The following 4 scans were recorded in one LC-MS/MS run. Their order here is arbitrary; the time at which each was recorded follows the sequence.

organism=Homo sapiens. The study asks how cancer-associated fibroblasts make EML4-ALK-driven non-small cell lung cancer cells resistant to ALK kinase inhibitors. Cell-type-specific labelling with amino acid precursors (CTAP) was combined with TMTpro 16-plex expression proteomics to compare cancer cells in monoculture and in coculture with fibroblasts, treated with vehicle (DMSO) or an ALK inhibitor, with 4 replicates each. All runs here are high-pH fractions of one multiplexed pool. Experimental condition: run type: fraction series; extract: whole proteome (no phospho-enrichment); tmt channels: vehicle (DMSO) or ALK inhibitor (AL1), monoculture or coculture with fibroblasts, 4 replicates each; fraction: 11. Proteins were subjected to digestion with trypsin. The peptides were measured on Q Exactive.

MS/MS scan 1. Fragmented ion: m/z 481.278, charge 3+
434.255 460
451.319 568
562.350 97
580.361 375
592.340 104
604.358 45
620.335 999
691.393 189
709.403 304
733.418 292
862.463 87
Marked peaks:
* 451.319 = y1 +K(+304.21)
* 580.361 = y2 +E
* 709.403 = y3 +E
* 620.335 = b3 +(+304.21)-MPS
* 733.418 = b4 +I
* 862.463 = b5 +E
* 562.350 = y2-H2O
* 691.393 = y3-H2O
* 592.340 = a3
Assignment: (+304.21)-MPSIEEK(+304.21)
Estimated probability: 98%
Alternative assignments: -
tR = 51.1 min

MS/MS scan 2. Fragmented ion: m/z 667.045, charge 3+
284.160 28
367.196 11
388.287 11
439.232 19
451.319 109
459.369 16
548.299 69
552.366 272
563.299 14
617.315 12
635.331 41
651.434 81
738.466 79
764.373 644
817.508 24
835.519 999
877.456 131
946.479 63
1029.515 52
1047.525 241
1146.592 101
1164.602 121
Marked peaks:
* 451.319 = y1 +K(+304.21)
* 552.366 = y2 +T
* 651.434 = y3 +V
* 738.466 = y4 +S
* 835.519 = y5 +P
* 548.299 = b3 +(+304.21)-GAD
* 635.331 = b4 +S
* 764.373 = b5 +E
* 877.456 = b6 +L
* 1164.602 = b9 +STV
* 817.508 = y5-H2O
* 617.315 = b4-H2O
* 946.479 = b7-H2O
* 1047.525 = b8-H2O
* 1146.592 = b9-H2O
* 284.160 = int VPS
Assignment: (+304.21)-GADSELSTVPSVTK(+304.21)
Estimated probability: 99%
Alternative assignments: -
tR = 51.2 min

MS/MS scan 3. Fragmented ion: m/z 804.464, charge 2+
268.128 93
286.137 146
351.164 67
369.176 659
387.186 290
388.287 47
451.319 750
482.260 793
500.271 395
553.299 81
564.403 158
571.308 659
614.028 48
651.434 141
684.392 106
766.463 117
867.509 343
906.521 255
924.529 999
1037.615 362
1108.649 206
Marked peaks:
* 451.319 = y1 +K(+304.21)
* 564.403 = y2 +I
* 651.434 = y3 +S
* 766.463 = y4 +D
* 867.509 = y5 +T
* 924.529 = y6 +G
* 1037.615 = y7 +L
* 1108.649 = y8 +A
* 286.137 = b3 +(+42.01)-ATA
* 387.186 = b4 +T
* 500.271 = b5 +I
* 571.308 = b6 +A
* 684.392 = b7 +L
* 906.521 = y6-H2O
* 268.128 = b3-H2O
* 369.176 = b4-H2O
* 482.260 = b5-H2O
* 553.299 = b6-H2O
Assignment: (+42.01)-ATATIALGTDSIK(+304.21)
Estimated probability: 99%
Alternative assignments: -
tR = 65.5 min

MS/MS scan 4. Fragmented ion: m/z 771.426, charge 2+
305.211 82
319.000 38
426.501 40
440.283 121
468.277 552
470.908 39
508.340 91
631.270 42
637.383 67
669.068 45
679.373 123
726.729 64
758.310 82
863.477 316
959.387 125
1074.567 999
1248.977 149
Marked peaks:
* 508.340 = y2 +GK(+304.21)
* 637.383 = y3 +E
* 863.477 = y5 +PE
* 1074.567 = y7 +PN
* 468.277 = b1 +(+304.21)-Y
* 679.373 = b3 +PN
* 440.283 = a1
* 305.211 = whole tag
Assignment: (+304.21)-YPNPEEGK(+304.21)
Estimated probability: 98%
Alternative assignments: -
tR = 40.3 min